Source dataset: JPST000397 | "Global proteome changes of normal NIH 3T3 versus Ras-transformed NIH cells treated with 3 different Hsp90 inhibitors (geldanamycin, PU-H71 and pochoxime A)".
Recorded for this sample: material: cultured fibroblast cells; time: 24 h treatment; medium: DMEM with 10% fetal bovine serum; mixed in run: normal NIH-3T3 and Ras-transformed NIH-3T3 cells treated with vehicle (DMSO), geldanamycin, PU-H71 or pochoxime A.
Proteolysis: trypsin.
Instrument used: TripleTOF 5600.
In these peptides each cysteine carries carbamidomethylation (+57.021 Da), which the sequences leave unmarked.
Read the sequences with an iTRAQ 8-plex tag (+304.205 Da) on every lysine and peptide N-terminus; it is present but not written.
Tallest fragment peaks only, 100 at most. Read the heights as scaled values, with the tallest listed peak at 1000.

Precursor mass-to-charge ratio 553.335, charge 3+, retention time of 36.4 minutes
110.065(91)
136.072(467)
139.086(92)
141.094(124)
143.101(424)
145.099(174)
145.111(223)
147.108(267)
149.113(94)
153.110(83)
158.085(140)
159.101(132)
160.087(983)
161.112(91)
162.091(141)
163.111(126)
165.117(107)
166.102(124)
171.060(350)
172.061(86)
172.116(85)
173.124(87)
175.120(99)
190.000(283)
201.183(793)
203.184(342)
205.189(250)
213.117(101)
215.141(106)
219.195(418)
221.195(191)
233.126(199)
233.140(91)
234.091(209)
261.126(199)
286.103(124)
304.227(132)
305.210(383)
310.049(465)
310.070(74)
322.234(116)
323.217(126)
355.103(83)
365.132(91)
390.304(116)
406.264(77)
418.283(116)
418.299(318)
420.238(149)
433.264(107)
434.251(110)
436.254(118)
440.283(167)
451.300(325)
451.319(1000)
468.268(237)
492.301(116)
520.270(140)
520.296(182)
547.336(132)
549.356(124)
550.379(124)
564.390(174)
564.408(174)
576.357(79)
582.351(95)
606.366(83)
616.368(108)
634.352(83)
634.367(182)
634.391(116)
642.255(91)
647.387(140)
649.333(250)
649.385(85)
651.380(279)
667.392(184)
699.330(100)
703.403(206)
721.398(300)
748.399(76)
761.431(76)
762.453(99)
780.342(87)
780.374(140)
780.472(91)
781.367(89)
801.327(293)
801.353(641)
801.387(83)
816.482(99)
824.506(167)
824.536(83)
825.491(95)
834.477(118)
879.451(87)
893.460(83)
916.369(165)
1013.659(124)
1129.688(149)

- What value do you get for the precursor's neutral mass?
  (m/z − 1.00728) × 3 = 1656.983 Da.

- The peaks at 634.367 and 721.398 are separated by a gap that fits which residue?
  The residue matching the gap of 87.031 is serine (S), residue mass 87.032.

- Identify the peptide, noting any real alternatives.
  * ISESIPYLK [strong, 95%]

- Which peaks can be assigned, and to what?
  y1 (451.319); y2 (564.408); y4 (824.506); b1 (418.299); b3 (634.367); b4 (721.398); b5 (834.477); b3-18 (616.368); b4-18 (703.403); b5-18 (816.482); a1 (390.304); a3 (606.366); precursor-18^3 (547.336); imm Y (136.072); intact tag (305.210)

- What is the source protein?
  Aspartyl/asparaginyl beta-hydroxylase (Asph, Q8BSY0), residues 487 to 495.